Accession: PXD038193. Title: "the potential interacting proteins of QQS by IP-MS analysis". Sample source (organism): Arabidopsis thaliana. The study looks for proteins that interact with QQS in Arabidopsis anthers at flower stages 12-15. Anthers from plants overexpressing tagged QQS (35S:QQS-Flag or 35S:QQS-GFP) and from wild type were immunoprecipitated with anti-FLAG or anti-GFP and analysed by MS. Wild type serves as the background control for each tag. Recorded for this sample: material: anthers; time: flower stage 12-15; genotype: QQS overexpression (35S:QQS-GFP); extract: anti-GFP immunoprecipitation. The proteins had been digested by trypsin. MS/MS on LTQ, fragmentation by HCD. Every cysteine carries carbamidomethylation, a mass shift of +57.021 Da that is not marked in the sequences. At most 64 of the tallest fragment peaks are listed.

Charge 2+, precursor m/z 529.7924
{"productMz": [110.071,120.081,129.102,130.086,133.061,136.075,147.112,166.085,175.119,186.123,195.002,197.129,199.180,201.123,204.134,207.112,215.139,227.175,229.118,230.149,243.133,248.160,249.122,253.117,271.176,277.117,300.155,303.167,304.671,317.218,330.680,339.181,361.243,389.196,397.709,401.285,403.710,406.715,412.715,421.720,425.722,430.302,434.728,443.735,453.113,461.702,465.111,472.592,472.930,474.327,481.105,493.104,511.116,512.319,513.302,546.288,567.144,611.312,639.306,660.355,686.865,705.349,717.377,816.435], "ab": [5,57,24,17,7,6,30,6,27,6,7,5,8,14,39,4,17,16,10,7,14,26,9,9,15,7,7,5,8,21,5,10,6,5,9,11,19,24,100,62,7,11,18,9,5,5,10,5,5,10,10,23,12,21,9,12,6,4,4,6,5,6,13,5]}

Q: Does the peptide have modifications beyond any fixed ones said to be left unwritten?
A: The answer is no.

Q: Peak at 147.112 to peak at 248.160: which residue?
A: The gap comes to 101.048. The residue that fits is threonine (T), residue mass 101.048.

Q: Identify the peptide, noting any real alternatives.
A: ELVGPDLSTK (confidence 0.98)

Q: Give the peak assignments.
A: y1-18 = 129.102 | y1-17 = 130.086 | y1 = 147.112 | a2 = 215.139 | y2-18 = 230.149 | b2 = 243.133 | y2 = 248.160 | y6^2+ = 330.680 | y6 = 660.355 | y7 = 717.377 | y8 = 816.435

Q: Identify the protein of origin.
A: Bifunctional UDP-glucose 4-epimerase and UDP-xylose 4-epimerase 3 (UGE3, Q8LDN8), residues 52 to 61.

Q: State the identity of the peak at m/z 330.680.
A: m/z 330.680 is y6^2+: the last 6 residues (PDLSTK), charge 2+.

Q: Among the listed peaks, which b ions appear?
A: b2.